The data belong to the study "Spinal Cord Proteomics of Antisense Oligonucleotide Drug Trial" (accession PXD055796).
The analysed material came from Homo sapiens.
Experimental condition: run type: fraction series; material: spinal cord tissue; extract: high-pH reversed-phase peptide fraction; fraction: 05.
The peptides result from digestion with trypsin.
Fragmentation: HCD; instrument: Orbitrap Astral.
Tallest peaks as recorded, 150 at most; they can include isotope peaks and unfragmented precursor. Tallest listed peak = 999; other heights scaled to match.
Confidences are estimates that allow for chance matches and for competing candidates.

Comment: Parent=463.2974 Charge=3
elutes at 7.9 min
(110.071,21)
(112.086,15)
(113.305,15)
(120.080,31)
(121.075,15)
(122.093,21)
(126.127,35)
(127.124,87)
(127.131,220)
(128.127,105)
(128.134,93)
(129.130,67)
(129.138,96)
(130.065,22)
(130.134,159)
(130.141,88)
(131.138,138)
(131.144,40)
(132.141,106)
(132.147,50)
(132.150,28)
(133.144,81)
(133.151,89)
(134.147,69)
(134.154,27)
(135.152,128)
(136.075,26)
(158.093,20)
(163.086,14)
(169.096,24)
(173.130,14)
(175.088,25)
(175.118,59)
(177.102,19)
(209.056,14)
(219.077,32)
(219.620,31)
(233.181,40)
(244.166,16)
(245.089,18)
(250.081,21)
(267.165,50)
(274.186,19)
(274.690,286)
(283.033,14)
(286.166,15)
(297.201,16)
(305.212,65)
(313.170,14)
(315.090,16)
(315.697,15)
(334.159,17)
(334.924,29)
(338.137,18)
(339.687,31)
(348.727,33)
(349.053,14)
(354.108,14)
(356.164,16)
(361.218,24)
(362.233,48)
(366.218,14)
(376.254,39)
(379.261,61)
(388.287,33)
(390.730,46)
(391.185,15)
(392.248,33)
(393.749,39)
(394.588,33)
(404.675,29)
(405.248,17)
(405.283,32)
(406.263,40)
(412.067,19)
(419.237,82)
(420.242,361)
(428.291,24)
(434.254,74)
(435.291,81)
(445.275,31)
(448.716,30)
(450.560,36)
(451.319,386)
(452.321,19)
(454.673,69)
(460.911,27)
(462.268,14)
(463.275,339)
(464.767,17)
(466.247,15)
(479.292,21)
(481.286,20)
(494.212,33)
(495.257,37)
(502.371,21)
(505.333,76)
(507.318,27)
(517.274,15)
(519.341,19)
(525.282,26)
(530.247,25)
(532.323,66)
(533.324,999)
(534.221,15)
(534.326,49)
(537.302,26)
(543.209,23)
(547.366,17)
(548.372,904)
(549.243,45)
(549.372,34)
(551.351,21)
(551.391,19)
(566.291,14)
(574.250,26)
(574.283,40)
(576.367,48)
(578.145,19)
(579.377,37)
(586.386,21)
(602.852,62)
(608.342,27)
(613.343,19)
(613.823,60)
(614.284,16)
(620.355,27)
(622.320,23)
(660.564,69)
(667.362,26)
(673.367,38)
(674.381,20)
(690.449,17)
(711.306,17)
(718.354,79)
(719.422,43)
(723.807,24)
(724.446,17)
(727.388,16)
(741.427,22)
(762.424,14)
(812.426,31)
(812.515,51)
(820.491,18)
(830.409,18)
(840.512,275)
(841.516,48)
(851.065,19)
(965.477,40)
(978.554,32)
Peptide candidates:
#1 (tmtpro)-DLPPLPK(tmtpro): 0.60
Ion assignments: 451.319 (y1), 548.372 (y2), 274.690 (y2^2), 420.242 (b1), 533.324 (b2), 840.512 (b5), 392.248 (a1), 505.333 (a2), 812.515 (a5), 405.248 (int PPLP), 305.212 (tag ion), 126.127 (reporter ion), 127.124 (reporter ion), 127.131 (reporter ion), 128.127 (reporter ion), 128.134 (reporter ion), 129.130 (reporter ion), 129.138 (reporter ion), 130.134 (reporter ion), 130.141 (reporter ion), 131.138 (reporter ion), 131.144 (reporter ion), 132.141 (reporter ion), 132.147 (reporter ion), 132.150 (reporter ion), 133.144 (reporter ion), 133.151 (reporter ion), 134.147 (reporter ion), 134.154 (reporter ion), 135.152 (reporter ion), 452.321 (y1 iso1), 534.326 (b2 iso1), 549.372 (y2 iso1), 841.516 (b5 iso1)